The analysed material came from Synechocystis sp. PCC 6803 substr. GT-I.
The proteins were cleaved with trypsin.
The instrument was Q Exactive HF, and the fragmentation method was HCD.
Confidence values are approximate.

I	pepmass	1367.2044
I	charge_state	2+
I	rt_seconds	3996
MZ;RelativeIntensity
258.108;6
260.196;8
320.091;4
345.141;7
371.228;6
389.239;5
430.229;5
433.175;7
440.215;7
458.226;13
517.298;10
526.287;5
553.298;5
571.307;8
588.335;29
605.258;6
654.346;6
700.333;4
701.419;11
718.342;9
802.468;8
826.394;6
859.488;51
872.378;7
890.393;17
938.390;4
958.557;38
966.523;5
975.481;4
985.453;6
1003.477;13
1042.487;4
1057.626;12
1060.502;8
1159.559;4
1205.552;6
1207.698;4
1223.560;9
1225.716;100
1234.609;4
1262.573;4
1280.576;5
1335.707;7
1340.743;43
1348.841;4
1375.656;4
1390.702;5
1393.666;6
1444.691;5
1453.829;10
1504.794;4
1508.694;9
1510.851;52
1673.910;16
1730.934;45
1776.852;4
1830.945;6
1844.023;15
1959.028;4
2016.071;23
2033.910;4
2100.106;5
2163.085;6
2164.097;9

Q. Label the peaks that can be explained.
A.
- y12, 1225.716
- y15, 1510.851
- y8, 859.488
- y17, 1730.934
- y13, 1340.743
- y9, 958.557
- y5, 588.335
- y20, 2016.071
- b9, 890.393
- y16, 1673.910
- y18, 1844.023
- b10, 1003.477
- b5, 458.226
- y10, 1057.626
- y6, 701.419
- y14, 1453.829
- y4, 517.298
- b12, 1223.560
- b7, 718.342
- b15, 1508.694
- y21 13C, 2164.097
- b6, 571.307
- b11, 1060.502
- y7, 802.468
- y2, 260.196
- b5-H2O, 440.215
- b9-H2O, 872.378
- internal SGEA, 345.141
- internal LM[+15.9949]GD, 433.175
- b9-CH4SO, 826.394
- b14, 1393.666
- internal QE, 258.108
- y21, 2163.085
- y3-H2O, 371.228
- b7-CH4SO, 654.346
- b12-H2O, 1205.552
- b6-H2O, 553.298
- b13, 1280.576
- y3, 389.239
- b15-CH4SO, 1444.691
- a5, 430.229
- b12-CH4SO, 1159.559
- y19, 1959.028
- a10, 975.481
- b11-H2O, 1042.487
- internal M[+15.9949]GD, 320.091
- b7-H2O, 700.333
- b14-H2O, 1375.656
- y12-H2O, 1207.698
- b13-H2O, 1262.573

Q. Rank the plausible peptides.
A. LSGEALM[+15.9949]GDLGYGIDPAVVGTIAQEIK
Confidence in the match: 0.99
Runners-up: none found